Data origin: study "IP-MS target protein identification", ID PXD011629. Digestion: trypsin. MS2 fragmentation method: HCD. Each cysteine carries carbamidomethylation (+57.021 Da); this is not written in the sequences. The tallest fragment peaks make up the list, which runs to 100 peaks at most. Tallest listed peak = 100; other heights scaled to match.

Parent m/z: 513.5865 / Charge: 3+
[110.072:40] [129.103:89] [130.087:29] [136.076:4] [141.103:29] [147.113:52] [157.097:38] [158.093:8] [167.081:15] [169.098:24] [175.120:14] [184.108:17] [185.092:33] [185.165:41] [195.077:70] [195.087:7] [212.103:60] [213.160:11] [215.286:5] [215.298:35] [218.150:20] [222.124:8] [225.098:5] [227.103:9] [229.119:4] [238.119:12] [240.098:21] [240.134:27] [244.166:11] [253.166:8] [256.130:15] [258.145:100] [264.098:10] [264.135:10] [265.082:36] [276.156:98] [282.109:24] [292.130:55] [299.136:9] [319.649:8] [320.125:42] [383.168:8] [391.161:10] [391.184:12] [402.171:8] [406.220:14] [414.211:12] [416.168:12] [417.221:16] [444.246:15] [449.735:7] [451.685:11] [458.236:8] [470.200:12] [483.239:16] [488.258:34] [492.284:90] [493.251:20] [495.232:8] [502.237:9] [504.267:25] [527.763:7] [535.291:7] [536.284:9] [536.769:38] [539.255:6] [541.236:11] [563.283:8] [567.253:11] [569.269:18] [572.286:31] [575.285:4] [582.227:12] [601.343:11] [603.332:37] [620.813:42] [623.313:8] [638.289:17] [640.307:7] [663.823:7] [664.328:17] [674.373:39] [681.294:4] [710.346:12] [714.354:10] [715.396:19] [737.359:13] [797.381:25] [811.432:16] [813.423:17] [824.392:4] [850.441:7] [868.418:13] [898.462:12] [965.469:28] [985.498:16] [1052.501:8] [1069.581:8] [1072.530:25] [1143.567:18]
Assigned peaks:
110.072,imm. H
129.103,y1-H2O
130.087,y1-NH3
141.103,internal PA-CO
147.113,y1
157.097,internal PS-CO
167.081,internal PS-H2O
169.098,internal PA
184.108,a2
185.092,internal PS
185.165,internal VL-CO
195.077,b2-NH3
212.103,b2
213.160,internal VL
225.098,internal SH
229.119,internal LD
238.119,internal SPA-H2O
256.130,internal SPA
258.145,y2-H2O
276.156,y2
282.109,b3-NH3
299.136,b3
383.168,internal SSHA
391.184,y3
406.220,y7²⁺
414.211,y12³⁺
449.735,y8²⁺
493.251,y9²⁺
504.267,y4
527.763,y10-H2O²⁺
536.769,y10²⁺
563.283,y11-H2O²⁺
567.253,internal PASSSH
572.286,y11²⁺
603.332,y5
620.813,y12²⁺
664.328,y13²⁺
674.373,y6
811.432,y7
898.462,y8
985.498,y9
1072.530,y10
1143.567,y11
ID: NPSPASSSHAVLDEK [high]
PTMs: none
Molecular formula: C64H103N19O25
Theoretical neutral mass: 1537.7372 Da
Intensity explained: 59%
Cleavages seen: 13 of 14
Measured neutral mass: 1537.738 Da
Order not fixed by the main ion series: N1-P2